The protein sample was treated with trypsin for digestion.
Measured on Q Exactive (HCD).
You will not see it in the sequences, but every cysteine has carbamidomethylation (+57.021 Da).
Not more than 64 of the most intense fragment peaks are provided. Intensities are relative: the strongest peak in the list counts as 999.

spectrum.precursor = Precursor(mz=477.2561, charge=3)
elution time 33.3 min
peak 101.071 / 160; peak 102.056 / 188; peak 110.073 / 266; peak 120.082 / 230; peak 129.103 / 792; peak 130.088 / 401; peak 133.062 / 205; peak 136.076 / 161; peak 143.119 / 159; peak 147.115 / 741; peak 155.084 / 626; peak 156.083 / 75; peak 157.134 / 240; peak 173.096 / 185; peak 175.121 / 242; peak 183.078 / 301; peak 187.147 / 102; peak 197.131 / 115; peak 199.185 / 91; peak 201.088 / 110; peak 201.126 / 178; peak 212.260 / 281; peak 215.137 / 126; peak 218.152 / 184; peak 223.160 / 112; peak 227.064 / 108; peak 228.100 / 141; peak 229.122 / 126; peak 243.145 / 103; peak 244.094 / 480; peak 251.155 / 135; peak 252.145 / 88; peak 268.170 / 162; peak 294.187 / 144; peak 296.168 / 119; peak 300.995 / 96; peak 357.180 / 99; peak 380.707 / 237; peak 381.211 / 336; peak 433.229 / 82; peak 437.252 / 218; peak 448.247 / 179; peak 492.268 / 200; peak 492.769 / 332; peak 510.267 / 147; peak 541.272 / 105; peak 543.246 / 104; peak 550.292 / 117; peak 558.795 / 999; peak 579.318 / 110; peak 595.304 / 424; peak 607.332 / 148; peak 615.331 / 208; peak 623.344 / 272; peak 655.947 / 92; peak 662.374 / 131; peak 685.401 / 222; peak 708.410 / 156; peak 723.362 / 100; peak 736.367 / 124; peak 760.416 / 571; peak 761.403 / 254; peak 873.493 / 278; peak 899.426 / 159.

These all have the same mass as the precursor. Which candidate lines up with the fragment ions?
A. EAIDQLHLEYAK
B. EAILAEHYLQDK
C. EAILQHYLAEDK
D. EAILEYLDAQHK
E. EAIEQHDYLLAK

Answer: A (EAIDQLHLEYAK).

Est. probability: 99%
Assigned peaks:
558.795  y9(2+)
129.103  y1-H2O
147.115  y1
760.416  y6
130.088  y1-NH3
381.211  y3
492.769  y8-NH3(2+)
183.078  b2-H2O
873.493  y7
623.344  y5
110.073  imm H
380.707  y6(2+)
437.252  y7(2+)
615.331  y10(2+)
492.268  y8-H2O(2+)
102.056  a1
173.096  a2
218.152  y2
201.126  y2-NH3
136.076  imm Y
101.071  imm Q
510.267  y4
296.168  b3-H2O
201.088  b2
357.180  int IDQ